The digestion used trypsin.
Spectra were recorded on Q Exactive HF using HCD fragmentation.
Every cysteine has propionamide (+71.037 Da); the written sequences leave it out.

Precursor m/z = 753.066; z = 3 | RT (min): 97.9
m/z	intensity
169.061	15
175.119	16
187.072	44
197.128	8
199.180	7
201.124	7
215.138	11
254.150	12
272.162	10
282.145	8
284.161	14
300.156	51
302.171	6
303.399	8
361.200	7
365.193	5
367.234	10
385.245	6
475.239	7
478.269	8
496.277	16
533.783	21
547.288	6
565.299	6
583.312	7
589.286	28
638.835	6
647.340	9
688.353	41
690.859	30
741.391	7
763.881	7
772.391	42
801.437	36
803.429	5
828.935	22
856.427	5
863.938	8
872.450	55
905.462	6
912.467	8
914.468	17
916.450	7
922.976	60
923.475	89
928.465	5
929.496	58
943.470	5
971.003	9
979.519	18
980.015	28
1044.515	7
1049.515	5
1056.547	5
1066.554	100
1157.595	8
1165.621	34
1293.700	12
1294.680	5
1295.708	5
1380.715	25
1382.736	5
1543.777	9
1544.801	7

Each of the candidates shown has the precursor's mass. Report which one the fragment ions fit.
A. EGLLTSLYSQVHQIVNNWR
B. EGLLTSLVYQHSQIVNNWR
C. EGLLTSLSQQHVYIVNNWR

Answer A: EGLLTSLYSQVHQIVNNWR. The counts of b and y ions that match are 22 for A, 15 for B and 17 for C.

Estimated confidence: 99%
Ion assignments:
175.12  y1 +R
361.20  y2 +W
475.24  y3 +N
589.29  y4 +N
688.35  y5 +V
801.44  y6 +I
929.50  y7 +Q
1066.55  y8 +H
533.78  y8++
1165.62  y9 +V
583.31  y9++
647.34  y10++ +Q
1380.72  y11 +S
690.86  y11++
1543.78  y12 +Y
772.39  y12++
828.94  y13++ +L
872.45  y14++ +S
922.98  y15++ +T
979.52  y16++ +L
187.07  b2 +EG
300.16  b3 +L
912.47  y7-NH3
638.84  y10-NH3++
763.88  y12-NH3++
863.94  y14-NH3++
914.47  y15-NH3++
971.00  y16-NH3++
169.06  b2-H2O
282.15  b3-H2O
496.28  b5-H2O
272.16  a3
197.13  internal-LT-H2O
201.12  internal-SL
215.14  internal-LT
284.16  internal-LTS-H2O
302.17  internal-LTS
365.19  internal-QVH
385.25  internal-GLLT
923.48  y15++ M+1
980.02  y16++ M+1